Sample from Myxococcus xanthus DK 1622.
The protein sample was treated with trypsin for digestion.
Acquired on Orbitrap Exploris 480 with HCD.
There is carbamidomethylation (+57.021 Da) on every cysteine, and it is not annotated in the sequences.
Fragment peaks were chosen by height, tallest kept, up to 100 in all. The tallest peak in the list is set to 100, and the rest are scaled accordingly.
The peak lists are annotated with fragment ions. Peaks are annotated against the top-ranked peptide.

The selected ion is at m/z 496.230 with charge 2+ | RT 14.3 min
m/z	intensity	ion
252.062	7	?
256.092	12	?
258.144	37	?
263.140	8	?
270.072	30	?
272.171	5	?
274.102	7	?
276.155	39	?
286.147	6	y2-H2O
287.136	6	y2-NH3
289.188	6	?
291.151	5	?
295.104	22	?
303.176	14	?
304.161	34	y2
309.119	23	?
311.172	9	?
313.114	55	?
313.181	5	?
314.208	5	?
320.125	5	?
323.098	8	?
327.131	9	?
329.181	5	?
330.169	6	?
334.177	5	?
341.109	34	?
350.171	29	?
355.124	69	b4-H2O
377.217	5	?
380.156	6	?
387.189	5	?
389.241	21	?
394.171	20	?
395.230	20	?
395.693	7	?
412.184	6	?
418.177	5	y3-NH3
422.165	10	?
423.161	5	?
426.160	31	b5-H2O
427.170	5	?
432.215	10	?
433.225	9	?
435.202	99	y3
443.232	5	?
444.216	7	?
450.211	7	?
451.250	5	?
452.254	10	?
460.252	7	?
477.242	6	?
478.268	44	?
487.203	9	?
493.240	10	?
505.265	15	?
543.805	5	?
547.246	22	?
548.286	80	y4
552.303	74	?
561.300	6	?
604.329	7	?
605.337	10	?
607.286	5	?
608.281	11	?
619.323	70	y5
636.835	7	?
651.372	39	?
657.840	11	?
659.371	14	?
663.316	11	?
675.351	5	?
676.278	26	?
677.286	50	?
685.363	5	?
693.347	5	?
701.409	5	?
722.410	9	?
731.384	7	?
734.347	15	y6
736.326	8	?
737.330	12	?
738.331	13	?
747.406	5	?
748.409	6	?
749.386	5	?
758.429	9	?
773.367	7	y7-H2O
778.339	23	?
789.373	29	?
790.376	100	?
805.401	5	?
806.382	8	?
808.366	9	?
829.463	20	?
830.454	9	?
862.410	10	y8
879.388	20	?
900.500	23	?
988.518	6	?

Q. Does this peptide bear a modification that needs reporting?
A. The answer is no.

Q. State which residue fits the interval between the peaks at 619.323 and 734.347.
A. Observed difference: 115.024. Matching residue: aspartate (D). Residue mass: 115.027.

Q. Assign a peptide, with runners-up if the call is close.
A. EAGDALMER
Reliability: 99%

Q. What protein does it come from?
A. histidine kinase (MXAN_4640, Q1D3G7), residues 16 to 24.

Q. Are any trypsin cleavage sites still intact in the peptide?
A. Zero missed sites.

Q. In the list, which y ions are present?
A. y2, y3, y4, y5, y6 and y8.